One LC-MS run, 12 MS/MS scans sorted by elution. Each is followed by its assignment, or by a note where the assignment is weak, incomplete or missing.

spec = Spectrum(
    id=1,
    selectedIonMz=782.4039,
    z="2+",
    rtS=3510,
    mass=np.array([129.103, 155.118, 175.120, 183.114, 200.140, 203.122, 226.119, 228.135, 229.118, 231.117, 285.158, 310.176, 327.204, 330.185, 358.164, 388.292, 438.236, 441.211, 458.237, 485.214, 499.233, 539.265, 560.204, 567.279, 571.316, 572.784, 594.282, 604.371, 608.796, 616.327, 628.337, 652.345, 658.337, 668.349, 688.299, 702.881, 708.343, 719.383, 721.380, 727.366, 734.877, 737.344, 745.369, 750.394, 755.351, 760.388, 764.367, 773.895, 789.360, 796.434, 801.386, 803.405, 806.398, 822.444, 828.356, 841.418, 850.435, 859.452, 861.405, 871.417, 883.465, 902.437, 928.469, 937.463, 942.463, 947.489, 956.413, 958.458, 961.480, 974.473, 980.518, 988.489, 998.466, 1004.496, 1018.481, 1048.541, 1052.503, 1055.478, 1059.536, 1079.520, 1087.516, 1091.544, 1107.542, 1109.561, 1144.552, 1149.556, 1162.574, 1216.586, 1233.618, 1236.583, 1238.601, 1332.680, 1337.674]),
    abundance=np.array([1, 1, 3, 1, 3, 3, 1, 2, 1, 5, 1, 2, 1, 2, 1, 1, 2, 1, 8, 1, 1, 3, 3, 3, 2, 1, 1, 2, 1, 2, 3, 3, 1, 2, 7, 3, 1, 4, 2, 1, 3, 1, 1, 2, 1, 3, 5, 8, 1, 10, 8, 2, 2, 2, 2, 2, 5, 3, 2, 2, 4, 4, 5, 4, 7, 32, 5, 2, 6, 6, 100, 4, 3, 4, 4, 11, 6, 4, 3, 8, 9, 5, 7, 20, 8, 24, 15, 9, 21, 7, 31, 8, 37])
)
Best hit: VMVANTPMDTDKIK at M+1, probability 0.99
Mods: none | Share of listed intensity explained: 23% | Neutral mass: 1562.793 Da (M+1 peak)
Annotated peaks: 129.103 -> y1-H2O, 203.122 -> a2, 231.117 -> b2, 285.158 -> int VAN, 330.185 -> b3, 388.292 -> y3, 560.204 -> int PMDTD, 572.784 -> y10-H2O++, 604.371 -> y5, 608.796 -> y11-NH3++, 658.337 -> y12-NH3++, 688.299 -> int PMDTDK, 850.435 -> y7, 947.489 -> y8, 1048.541 -> y9, 1162.574 -> y10, 1216.586 -> y11-NH3, 1233.618 -> y11, 1332.680 -> y12

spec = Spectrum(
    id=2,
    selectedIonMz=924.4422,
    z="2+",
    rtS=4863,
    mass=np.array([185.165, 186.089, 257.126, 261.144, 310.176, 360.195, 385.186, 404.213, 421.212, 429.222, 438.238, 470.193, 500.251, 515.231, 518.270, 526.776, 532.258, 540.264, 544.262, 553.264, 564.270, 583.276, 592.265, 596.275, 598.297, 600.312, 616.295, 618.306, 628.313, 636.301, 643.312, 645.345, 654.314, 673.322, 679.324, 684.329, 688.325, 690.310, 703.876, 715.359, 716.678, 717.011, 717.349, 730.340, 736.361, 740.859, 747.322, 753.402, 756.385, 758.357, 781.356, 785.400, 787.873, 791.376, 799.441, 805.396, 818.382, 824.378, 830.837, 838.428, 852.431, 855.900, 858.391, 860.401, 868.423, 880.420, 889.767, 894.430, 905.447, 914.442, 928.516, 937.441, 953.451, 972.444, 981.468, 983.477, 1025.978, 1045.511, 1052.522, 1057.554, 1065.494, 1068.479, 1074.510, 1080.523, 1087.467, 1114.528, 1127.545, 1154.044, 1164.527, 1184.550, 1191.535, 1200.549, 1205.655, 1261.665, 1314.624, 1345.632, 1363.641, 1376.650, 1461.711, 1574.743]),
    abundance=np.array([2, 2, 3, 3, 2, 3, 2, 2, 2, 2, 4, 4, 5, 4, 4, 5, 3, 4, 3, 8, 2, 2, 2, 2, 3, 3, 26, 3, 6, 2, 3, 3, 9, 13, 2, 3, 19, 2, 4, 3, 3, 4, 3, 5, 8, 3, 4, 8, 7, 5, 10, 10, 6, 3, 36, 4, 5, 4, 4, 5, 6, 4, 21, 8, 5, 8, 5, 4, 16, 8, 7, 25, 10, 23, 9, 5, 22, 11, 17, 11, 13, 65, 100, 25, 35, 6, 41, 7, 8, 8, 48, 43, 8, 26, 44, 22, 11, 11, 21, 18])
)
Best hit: ANAQFLLDNGANPDGEAK at M+3, probability 0.85
Mods: none | Share of listed intensity explained: 17% | Neutral mass: 1846.870 Da (M+3 peak)
Annotated peaks: 186.089 -> b2, 257.126 -> b3, 385.186 -> b4, 404.213 -> y4, 515.231 -> b5-NH3, 532.258 -> b5, 592.265 -> y12-NH3++, 616.295 -> y6, 628.313 -> b6-NH3, 645.345 -> b6, 730.340 -> y7, 858.391 -> y9, 914.442 -> p-NH3++, 972.444 -> y10, 1087.467 -> y11, 1200.549 -> y12

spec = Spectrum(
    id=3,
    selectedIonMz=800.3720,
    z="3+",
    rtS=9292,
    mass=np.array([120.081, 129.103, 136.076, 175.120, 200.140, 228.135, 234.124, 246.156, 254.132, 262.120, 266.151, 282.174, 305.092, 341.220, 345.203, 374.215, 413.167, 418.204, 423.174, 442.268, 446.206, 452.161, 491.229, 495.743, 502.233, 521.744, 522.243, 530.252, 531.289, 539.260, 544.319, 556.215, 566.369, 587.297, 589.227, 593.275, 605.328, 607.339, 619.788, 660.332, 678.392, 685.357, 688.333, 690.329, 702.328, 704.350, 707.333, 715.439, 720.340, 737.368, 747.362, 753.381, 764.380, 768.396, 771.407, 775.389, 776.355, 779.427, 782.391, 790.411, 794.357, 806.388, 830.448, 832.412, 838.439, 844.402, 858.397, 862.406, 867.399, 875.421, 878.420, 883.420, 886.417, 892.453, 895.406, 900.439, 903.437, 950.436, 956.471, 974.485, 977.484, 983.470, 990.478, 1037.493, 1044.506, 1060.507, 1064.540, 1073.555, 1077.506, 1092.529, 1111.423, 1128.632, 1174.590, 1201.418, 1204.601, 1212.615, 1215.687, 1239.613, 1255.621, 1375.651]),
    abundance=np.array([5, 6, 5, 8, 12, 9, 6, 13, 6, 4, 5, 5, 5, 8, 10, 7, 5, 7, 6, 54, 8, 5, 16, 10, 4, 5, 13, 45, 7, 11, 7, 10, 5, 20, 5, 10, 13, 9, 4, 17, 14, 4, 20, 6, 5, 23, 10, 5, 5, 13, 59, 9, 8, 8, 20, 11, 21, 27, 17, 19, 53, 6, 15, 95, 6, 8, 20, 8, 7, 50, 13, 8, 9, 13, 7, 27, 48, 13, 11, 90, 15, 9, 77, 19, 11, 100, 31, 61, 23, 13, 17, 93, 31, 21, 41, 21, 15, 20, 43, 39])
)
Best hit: SC(+57.02)GFPEM(+15.99)SQALLASAGAC(+57.02)AVAQR at M+1, probability 0.95
Mods: carbamidomethylation on C2, oxidation on M7 and carbamidomethylation on C18 | Share of listed intensity explained: 22% | Neutral mass: 2398.094 Da (M+1 peak)
Annotated peaks: 120.081 -> immonium F, 175.120 -> y1, 305.092 -> b3, 374.215 -> y3, 452.161 -> b4, 495.743 -> y10++, 544.319 -> y5, 589.227 -> int PEM(+15.99)SQ, 704.350 -> y6, 775.389 -> y7, 794.357 -> p-NH3+++, 832.412 -> y8, 886.417 -> y9-NH3, 903.437 -> y9, 990.478 -> y10, 1111.423 -> b10, 1174.590 -> y12

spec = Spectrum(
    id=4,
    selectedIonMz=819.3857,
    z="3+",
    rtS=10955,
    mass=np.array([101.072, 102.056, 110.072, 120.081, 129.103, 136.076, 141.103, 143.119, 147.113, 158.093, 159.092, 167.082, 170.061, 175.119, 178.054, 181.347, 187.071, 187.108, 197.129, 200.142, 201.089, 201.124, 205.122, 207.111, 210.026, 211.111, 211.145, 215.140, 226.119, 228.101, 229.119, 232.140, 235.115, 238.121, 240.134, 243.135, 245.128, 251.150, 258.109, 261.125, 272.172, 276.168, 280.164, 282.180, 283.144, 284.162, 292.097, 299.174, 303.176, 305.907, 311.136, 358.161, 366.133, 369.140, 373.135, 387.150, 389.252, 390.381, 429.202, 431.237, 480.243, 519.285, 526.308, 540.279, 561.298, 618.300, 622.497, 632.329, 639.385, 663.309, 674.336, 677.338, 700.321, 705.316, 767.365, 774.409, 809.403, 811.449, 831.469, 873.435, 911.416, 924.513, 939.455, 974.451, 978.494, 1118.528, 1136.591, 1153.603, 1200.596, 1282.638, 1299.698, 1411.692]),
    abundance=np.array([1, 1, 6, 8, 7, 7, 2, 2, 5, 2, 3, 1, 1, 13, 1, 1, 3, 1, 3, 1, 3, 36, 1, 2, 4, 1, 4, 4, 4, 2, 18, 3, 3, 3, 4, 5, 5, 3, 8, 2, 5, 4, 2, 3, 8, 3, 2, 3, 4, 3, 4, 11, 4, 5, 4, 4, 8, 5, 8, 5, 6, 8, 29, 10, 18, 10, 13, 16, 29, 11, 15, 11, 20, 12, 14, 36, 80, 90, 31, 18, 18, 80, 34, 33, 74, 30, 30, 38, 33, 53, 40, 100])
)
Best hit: DLEADAADLEEENDIGDIHLTR at M+2, probability 0.99
Mods: none | Share of listed intensity explained: 45% | Neutral mass: 2455.135 Da (M+2 peak)
Annotated peaks: 102.056 -> immonium E, 110.072 -> immonium H, 158.093 -> y1-NH3, 175.119 -> y1, 187.071 -> int AD, 197.129 -> int LT-H2O, 201.089 -> int EA, 201.124 -> a2, 211.111 -> b2-H2O, 215.140 -> int LT, 229.119 -> b2, 243.135 -> int LE, 251.150 -> int IH, 258.109 -> int ADA, 276.168 -> y2, 358.161 -> b3, 373.135 -> int EEN, 387.150 -> int EADA, 389.252 -> y3, 429.202 -> b4, 526.308 -> y4, 639.385 -> y5, 811.449 -> y7, 924.513 -> y8, 1136.591 -> y10-NH3, 1153.603 -> y10, 1282.638 -> y11, 1411.692 -> y12

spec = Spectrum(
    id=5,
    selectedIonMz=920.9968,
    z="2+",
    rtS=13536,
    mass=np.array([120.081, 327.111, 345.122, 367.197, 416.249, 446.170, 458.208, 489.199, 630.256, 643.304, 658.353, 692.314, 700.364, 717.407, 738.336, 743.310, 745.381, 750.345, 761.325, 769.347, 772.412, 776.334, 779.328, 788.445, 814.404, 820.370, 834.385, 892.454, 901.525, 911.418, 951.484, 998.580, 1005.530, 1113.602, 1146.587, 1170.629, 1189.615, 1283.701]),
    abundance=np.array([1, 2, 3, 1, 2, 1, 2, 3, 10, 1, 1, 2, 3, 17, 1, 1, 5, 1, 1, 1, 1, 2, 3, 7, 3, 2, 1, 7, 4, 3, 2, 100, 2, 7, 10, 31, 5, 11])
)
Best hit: VIPSC(+57.02)LGDPLAPFVAQR at M+1, probability 0.99
Mods: carbamidomethylation on C5 | Share of listed intensity explained: 77% | Neutral mass: 1839.979 Da (M+1 peak)
Annotated peaks: 120.081 -> immonium F, 327.111 -> int PSC(+57.02)-H2O, 345.122 -> int PSC(+57.02), 446.170 -> int C(+57.02)LGD, 458.208 -> int IPSC(+57.02), 630.256 -> int PSC(+57.02)LGD, 700.364 -> y6-NH3, 717.407 -> y6, 788.445 -> y7, 814.404 -> y15++, 901.525 -> y8, 998.580 -> y9, 1113.602 -> y10, 1170.629 -> y11, 1283.701 -> y12

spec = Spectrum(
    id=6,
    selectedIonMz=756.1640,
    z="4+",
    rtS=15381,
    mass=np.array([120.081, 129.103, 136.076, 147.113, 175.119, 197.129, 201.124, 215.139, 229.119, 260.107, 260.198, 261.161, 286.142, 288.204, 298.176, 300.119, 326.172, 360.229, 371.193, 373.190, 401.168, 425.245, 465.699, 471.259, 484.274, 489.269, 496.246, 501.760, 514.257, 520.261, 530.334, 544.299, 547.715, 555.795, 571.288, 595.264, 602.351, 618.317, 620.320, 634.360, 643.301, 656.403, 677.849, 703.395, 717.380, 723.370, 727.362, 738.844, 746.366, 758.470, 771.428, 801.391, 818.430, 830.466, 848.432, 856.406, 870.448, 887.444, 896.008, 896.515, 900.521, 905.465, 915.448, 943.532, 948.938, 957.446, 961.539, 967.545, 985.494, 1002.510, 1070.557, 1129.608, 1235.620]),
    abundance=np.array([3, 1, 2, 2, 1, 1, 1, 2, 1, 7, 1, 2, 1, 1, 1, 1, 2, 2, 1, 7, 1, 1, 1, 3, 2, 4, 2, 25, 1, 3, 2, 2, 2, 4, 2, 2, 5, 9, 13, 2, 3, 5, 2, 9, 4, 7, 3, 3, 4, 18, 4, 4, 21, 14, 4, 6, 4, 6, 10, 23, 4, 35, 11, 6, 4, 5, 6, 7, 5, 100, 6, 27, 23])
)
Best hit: MQIFVKTLTGKTITLDVEPSDTIENVK at M+1, probability 0.99
Mods: none | Share of listed intensity explained: 58% | Neutral mass: 3020.627 Da (M+1 peak)
Annotated peaks: 120.081 -> immonium F, 129.103 -> y1-H2O, 147.113 -> y1, 197.129 -> int TL-H2O, 201.124 -> int LD-CO, 215.139 -> int TL, 229.119 -> int LD, 260.107 -> b2, 261.161 -> int IF, 300.119 -> int PSD, 326.172 -> int VEP, 360.229 -> y3, 373.190 -> b3, 401.168 -> int PSDT, 471.259 -> y4-H2O, 489.269 -> y4, 501.760 -> y9++, 520.261 -> b4, 602.351 -> y5, 703.395 -> y6, 801.391 -> y7-NH3, 818.430 -> y7, 830.466 -> b7-H2O, 896.008 -> b16++, 896.515 -> b16++ isotope, 905.465 -> y8, 943.532 -> b8-H2O, 985.494 -> y9-NH3, 1002.510 -> y9

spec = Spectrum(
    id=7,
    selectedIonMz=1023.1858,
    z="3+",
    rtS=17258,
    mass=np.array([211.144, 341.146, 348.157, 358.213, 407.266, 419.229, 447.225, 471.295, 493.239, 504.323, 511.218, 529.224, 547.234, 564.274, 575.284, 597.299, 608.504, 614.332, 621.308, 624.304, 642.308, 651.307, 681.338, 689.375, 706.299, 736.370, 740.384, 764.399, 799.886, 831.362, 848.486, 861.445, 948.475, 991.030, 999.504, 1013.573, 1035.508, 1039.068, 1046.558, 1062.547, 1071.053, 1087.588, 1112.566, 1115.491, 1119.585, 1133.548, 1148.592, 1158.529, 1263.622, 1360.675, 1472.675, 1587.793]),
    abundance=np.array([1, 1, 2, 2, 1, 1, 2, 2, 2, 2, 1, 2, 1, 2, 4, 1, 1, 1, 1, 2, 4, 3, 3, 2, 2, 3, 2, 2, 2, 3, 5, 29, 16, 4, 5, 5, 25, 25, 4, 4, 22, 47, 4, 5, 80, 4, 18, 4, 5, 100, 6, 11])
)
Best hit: SAETGTLPLFLPSYVQPDLSSPLSASSSGR at M+3, probability 0.65; or SAETGTLPLFLPSYVQ(+0.98)PDLSSPLSASSSGR at M+2, probability 0.25
The 1 Da shift has two readings: isotope or deamidation.
Neutral mass: 3066.536 Da (M+3 peak)
Annotated peaks, assuming the first: 211.144 -> int LP, 341.146 -> int QPD, 348.157 -> int PSY, 358.213 -> int PLF, 447.225 -> int PSYV, 471.295 -> int LPLF, 493.239 -> y5, 529.224 -> b6-H2O, 547.234 -> b6, 564.274 -> y6, 575.284 -> int PSYVQ, 642.308 -> b7-H2O, 651.307 -> y7, 764.399 -> y8, 861.445 -> y9, 948.475 -> y10, 1035.508 -> y11, 1148.592 -> y12, 1263.622 -> y13, 1360.675 -> y14, 1587.793 -> y16

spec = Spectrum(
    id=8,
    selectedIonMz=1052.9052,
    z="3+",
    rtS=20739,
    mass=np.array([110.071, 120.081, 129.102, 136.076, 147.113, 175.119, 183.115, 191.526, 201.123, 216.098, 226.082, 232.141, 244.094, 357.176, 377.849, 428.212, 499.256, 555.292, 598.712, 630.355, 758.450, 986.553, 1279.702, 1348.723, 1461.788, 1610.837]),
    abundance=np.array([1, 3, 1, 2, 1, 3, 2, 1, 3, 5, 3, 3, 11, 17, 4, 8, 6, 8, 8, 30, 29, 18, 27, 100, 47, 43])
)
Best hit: NELAAVTTLVQQHAAFISQFVEKPTTVGR at M+1, probability 0.90
Mods: none | Share of listed intensity explained: 82% | Neutral mass: 3155.694 Da (M+1 peak)
Annotated peaks: 110.071 -> immonium H, 120.081 -> immonium F, 175.119 -> y1, 201.123 -> int VT, 216.098 -> a2, 226.082 -> b2-H2O, 232.141 -> y2, 244.094 -> b2, 357.176 -> b3, 428.212 -> b4, 499.256 -> b5, 630.355 -> y6, 758.450 -> y7, 986.553 -> y9, 1279.702 -> y23++, 1348.723 -> y12, 1461.788 -> y13

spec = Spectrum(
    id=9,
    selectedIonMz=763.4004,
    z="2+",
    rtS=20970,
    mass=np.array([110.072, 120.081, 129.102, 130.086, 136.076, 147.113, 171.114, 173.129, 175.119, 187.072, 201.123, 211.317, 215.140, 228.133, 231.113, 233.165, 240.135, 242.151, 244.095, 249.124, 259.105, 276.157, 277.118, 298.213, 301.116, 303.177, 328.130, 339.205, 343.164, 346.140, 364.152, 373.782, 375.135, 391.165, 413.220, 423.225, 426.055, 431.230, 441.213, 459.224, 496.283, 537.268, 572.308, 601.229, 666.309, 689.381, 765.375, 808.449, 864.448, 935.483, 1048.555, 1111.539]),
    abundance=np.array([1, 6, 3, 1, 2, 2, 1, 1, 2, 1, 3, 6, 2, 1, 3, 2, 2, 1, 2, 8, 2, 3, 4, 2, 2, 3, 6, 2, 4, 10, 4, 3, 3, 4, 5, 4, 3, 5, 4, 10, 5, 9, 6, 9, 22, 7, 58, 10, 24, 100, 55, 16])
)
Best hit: EFSLLAVVENFEK at M+1, probability 0.99
Mods: none | Share of listed intensity explained: 76% | Neutral mass: 1524.786 Da (M+1 peak)
Annotated peaks: 120.081 -> immonium F, 129.102 -> y1-H2O, 130.086 -> y1-NH3, 147.113 -> y1, 171.114 -> int AV, 173.129 -> int SL-CO, 201.123 -> int SL, 244.095 -> int EN, 249.124 -> a2, 259.105 -> b2-H2O, 276.157 -> y2, 277.118 -> b2, 298.213 -> int LLA, 346.140 -> b3-H2O, 364.152 -> b3, 423.225 -> y3, 459.224 -> b4-H2O, 537.268 -> y4, 572.308 -> b5-H2O, 666.309 -> y5, 689.381 -> y12-H2O++, 765.375 -> y6, 864.448 -> y7, 935.483 -> y8, 1048.555 -> y9

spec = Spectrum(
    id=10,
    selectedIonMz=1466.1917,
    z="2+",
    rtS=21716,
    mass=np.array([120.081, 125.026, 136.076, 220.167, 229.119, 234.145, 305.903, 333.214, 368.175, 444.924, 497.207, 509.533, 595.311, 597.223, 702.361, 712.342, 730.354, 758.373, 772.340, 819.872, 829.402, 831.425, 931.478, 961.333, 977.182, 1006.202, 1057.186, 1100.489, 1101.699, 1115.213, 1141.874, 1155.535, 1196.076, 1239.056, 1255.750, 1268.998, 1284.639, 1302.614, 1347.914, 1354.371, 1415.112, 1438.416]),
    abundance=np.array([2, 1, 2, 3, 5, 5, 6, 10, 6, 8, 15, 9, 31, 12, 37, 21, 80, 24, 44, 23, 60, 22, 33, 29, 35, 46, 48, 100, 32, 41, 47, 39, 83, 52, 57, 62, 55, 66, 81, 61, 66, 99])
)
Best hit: FVGTSTHPEDNIEDLVEAFAYFDVSK at M+1, probability 0.50; or FVGTSTHPEDN(+0.98)IEDLVEAFAYFDVSK, probability 0.05
The 1 Da shift has two readings: isotope or deamidation.
Neutral mass: 2930.369 Da (M+1 peak)
Annotated peaks, assuming the first: 120.081 -> immonium F, 136.076 -> immonium Y, 234.145 -> y2, 333.214 -> y3, 595.311 -> y5, 702.361 -> a7, 712.342 -> b7-H2O, 730.354 -> b7, 758.373 -> y6, 819.872 -> b15-NH3++, 829.402 -> y7

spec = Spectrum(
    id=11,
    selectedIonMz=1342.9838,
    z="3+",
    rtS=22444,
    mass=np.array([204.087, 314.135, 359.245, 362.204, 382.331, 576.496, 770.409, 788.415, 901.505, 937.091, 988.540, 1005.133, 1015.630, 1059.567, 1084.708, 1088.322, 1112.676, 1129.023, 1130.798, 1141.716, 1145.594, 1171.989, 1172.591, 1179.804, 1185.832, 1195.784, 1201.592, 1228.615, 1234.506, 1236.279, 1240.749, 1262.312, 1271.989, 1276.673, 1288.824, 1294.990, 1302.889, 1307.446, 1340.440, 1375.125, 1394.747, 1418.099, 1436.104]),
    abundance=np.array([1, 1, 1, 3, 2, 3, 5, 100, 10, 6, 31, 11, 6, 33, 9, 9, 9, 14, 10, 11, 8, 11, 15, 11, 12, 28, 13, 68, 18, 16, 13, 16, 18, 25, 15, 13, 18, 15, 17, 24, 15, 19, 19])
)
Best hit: NSSASGESTGSLTLSQNDLTAALEC(+57.02)VGESVASIPTDLTNK at M+2, probability 0.55
Neutral mass: 4025.930 Da (M+2 peak)
Annotated peaks: 314.135 -> int PTD, 362.204 -> y3, 770.409 -> y7-H2O, 788.415 -> y7, 901.505 -> y8, 988.540 -> y9, 1059.567 -> y10

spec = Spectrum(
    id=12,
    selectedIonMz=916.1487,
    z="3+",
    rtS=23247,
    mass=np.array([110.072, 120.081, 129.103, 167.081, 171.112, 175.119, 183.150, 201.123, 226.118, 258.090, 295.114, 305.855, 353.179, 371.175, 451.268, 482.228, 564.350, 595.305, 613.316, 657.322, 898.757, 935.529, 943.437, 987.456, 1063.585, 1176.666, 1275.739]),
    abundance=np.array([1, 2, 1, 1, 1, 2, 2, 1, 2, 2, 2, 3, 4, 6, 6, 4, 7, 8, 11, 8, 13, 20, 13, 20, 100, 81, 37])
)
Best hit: VSEGGDAEGLAPC(+57.02)LLVLGAEEILYLR at M+2, probability 0.90
Mods: carbamidomethylation on C13 | Share of listed intensity explained: 73% | Neutral mass: 2745.424 Da (M+2 peak)
Annotated peaks: 171.112 -> int GL, 175.119 -> y1, 258.090 -> int PC(+57.02), 371.175 -> int PC(+57.02)L, 451.268 -> y3, 564.350 -> y4, 935.529 -> y7, 1063.585 -> y9, 1176.666 -> y10, 1275.739 -> y11

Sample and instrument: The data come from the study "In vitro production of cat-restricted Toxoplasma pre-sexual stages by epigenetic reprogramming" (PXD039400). The study covers Homo sapiens and Toxoplasma gondii RH. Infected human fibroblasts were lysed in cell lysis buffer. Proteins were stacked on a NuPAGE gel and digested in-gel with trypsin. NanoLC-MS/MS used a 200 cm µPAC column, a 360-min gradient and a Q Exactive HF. Proteins were cut into peptides with trypsin. The instrument used was Q Exactive HF.